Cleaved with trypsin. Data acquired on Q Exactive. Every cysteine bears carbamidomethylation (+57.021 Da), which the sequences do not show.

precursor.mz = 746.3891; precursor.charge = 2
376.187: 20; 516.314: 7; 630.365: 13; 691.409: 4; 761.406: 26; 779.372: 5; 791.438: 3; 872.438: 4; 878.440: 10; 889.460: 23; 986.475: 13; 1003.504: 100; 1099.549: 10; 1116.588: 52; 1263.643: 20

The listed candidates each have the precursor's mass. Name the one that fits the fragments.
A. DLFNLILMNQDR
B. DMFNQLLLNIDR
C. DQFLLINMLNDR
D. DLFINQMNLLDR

Option: D; peptide: DLFINQMNLLDR. The b and y ions that match come to 4 for A, 1 for B, 0 for C and 8 for D.

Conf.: secure, 99%
Peak annotations: 376.187 b3 | 516.314 y4 | 630.365 y5 | 761.406 y6 | 872.438 y7-NH3 | 889.460 y7 | 986.475 y8-NH3 | 1003.504 y8 | 1099.549 y9-NH3 | 1116.588 y9 | 1263.643 y10